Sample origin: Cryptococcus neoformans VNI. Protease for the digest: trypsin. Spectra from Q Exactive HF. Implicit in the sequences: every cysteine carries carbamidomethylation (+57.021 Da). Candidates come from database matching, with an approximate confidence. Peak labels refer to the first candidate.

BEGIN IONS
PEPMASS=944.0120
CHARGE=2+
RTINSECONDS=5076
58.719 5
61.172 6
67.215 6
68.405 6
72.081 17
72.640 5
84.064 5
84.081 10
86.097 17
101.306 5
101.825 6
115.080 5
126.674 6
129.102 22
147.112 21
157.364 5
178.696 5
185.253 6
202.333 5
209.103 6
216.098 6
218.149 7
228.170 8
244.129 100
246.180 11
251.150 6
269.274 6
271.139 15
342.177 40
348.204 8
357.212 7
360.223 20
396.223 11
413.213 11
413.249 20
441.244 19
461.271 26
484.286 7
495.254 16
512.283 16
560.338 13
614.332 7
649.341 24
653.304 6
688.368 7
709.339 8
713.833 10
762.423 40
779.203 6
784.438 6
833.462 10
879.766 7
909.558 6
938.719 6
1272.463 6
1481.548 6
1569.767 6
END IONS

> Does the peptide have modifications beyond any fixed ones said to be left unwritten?
No modification to report.

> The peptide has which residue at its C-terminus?
Lysine, i.e. K.

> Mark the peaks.
y1 = 147.112; y2 = 246.180; y3 = 360.223; y4 = 461.271; y5 = 560.338; y12++ = 688.368; b3 = 271.139; b4 = 342.177; b5 = 441.244; b6 = 512.283; b7 = 649.341; b8 = 762.423; b9 = 833.462; y2-H2O = 228.170; b6-NH3 = 495.254; a2 = 129.102; a5 = 413.249; a6 = 484.286; AH internal = 209.103; TN internal = 216.098; HL internal = 251.150; Imm-V = 72.081; Imm-K-NH3 = 84.081; Imm-L/I = 86.097

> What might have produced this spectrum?
GVNAVAHLASPFYVTNVK
Match probability: 99%

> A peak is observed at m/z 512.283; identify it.
m/z 512.283 is labelled b6, which refers to the first 6 residues (GVNAVA), charge 1+.

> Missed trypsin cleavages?
Zero.

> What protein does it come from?
D-lactaldehyde dehydrogenase (CNAG_02182, J9VN11), residues 77 to 94.